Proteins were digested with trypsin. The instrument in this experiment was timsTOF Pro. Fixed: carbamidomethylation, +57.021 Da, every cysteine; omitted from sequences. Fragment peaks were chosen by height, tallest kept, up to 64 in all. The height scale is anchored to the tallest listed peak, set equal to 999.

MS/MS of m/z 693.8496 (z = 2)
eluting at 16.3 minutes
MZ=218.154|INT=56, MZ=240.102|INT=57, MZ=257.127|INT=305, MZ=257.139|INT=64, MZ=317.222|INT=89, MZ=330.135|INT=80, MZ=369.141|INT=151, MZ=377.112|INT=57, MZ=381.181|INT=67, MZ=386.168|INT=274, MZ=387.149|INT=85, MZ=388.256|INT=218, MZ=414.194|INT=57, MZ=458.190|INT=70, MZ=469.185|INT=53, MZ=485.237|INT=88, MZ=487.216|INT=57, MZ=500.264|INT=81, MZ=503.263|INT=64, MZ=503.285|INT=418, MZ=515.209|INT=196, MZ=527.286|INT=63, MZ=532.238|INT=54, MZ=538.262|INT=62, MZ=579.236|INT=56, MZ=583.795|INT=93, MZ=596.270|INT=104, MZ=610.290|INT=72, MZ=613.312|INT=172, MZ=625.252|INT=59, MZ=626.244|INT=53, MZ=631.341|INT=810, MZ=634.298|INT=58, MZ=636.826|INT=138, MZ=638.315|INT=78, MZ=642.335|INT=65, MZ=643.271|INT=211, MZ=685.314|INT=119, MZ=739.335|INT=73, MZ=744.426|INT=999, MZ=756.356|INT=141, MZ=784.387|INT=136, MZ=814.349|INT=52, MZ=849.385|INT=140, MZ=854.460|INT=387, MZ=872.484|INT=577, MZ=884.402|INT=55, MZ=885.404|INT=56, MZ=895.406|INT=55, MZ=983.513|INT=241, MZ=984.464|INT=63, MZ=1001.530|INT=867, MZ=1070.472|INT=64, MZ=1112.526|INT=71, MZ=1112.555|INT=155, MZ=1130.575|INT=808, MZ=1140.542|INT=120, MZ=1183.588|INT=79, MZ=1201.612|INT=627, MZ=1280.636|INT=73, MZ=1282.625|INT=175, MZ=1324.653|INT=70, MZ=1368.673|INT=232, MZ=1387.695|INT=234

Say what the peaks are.
218.154 y2; 317.222 y3; 388.256 y4; 503.285 y5; 631.341 y6; 744.426 y7; 872.484 y8; 1001.530 y9; 1130.575 y10; 1201.612 y11; 636.826 y12^2+; 257.127 b3; 386.168 b4; 515.209 b5; 643.271 b6; 756.356 b7; 884.402 b8; 1070.472 b10; 983.513 y9-H2O; 1112.555 y10-H2O; 1183.588 y11-H2O; 240.102 b3-NH3; 369.141 b4-NH3; 625.252 b6-H2O; 626.244 b6-NH3; 739.335 b7-NH3; 487.216 a5; 458.190 internal-AEEQ; 485.237 internal-QLQD; 885.404 b8 M+1

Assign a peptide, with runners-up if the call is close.
NAAEEQLQDAVAK [99%]

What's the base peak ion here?
Peak at m/z 744.426, assigned y7: the last 7 residues (LQDAVAK), charge 1+.

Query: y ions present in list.
y2, y3, y4, y5, y6, y7, y8, y9, y10, y11 and y12.

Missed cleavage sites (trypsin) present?
Zero missed sites.

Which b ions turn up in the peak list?
b3, b4, b5, b6, b7, b8 and b10.